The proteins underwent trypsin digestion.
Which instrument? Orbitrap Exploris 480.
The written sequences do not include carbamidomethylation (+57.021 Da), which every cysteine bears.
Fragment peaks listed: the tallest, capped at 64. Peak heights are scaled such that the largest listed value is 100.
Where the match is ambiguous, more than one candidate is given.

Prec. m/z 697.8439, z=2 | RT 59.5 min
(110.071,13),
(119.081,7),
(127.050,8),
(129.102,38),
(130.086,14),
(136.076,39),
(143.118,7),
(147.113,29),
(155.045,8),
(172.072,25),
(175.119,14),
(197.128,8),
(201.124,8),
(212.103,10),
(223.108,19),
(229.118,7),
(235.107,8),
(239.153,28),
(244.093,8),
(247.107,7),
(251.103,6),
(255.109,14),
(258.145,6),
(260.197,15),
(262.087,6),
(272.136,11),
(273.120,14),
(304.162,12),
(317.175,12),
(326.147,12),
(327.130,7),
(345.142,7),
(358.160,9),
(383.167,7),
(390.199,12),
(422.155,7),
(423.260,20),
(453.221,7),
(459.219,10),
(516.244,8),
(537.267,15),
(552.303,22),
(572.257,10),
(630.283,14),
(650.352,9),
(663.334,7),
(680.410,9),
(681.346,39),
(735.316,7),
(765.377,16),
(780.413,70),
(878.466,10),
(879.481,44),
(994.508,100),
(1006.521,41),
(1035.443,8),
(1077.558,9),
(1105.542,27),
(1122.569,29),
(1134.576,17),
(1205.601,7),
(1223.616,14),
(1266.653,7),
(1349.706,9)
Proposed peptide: GNTQDVVEEYLK (confidence 99%)
PTMs: none; Elemental formula: C60H95N15O23; Monoisotopic mass: 1393.6725 Da; Explained intensity: 60%; Cleavages seen: 10 of 11; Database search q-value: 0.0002; Cleavage: one end was not made by the enzyme
Identified fragments: 147.113: y1, 260.197: y2, 423.260: y3, 552.303: y4, 681.346: y5, 780.413: y6, 879.481: y7, 994.508: y8, 1122.569: y9, 1223.616: y10, 172.072: b2, 273.120: b3, 129.102: y1-18, 130.086: y1-17, 663.334: y5-18, 1105.542: y9-17, 1205.601: y10-18, 155.045: b2-17, 255.109: b3-18, 383.167: b4-18, 201.124: internal-VE-28, 229.118: internal-VE, 244.093: internal-QD, 327.130: internal-TQD-18, 345.142: internal-TQD, 358.160: internal-VEE, 422.155: internal-EEY, 136.076: immonium Y